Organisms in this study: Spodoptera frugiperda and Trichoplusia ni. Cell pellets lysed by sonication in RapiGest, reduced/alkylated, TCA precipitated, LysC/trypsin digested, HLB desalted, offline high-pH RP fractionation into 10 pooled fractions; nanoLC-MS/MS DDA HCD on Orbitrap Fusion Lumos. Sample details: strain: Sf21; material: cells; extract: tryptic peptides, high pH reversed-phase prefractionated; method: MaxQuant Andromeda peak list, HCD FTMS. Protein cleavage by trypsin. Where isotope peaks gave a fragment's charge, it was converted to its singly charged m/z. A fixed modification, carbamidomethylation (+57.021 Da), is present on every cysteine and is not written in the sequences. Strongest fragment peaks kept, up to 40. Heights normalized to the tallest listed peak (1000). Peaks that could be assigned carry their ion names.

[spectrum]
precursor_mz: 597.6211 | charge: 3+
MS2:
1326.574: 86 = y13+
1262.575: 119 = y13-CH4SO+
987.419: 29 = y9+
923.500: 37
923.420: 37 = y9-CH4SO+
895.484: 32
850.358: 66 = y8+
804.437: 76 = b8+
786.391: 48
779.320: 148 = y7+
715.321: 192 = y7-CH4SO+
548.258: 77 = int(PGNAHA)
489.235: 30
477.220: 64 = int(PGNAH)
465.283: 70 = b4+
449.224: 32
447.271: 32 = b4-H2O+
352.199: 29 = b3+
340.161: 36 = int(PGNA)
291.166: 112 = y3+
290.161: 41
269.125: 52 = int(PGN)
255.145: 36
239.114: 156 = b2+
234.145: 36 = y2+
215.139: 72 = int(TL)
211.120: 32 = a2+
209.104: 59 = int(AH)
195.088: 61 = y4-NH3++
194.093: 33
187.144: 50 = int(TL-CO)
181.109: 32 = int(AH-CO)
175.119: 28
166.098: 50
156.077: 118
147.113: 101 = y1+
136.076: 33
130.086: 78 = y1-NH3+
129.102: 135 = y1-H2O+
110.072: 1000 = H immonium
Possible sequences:
- HTLLPGNAHAPEM(ox)DGSK (99%)
Mods: oxidation on M13 | Elemental formula: C75H119N23O26S | Calculated monoisotopic mass: 1789.8417 Da | Precursor error: -0.1 ppm | Backbone bonds with an ion: 9 of 16 | Precursor neutral mass: 1789.841 Da | Order not fixed by the main ion series: H1-T2, P5-A8, P11-D14